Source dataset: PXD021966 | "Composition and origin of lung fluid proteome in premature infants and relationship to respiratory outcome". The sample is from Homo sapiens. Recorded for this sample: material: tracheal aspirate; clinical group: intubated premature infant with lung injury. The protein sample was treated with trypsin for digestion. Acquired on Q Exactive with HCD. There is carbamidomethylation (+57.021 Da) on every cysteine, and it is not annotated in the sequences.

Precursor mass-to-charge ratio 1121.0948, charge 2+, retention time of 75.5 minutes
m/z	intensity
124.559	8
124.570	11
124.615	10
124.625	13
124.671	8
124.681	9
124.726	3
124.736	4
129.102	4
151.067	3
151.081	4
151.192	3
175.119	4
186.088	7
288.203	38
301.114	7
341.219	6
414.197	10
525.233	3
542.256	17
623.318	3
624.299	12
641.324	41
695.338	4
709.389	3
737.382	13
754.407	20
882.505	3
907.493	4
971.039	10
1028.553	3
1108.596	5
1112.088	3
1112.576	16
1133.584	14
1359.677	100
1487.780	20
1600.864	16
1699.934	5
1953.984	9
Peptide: NADLQVLKPEPELVYEDLR (confidence 0.99)
Error: +2.8 ppm
Cleavages seen: 12 of 18
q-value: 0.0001
Protein: Polymeric immunoglobulin receptor (PIGR, P01833)
Identified fragments:
124.559	8	?
124.570	11	?
124.615	10	?
124.625	13	?
124.671	8	?
124.681	9	?
124.726	3	?
124.736	4	?
129.102	4	?
151.067	3	?
151.081	4	?
151.192	3	?
175.119	4	y1
186.088	7	b2
288.203	38	y2
301.114	7	b3
341.219	6	internal LQV
414.197	10	b4
525.233	3	b5-NH3
542.256	17	b5
623.318	3	b6-H2O
624.299	12	b6-NH3
641.324	41	b6
695.338	4	y5
709.389	3	?
737.382	13	b7-NH3
754.407	20	b7
882.505	3	b8
907.493	4	y7
971.039	10	y16²⁺
1028.553	3	y17²⁺
1108.596	5	b10
1112.088	3	prec-H2O²⁺
1112.576	16	prec-NH3²⁺
1133.584	14	y9
1359.677	100	y11
1487.780	20	y12
1600.864	16	y13
1699.934	5	y14
1953.984	9	b17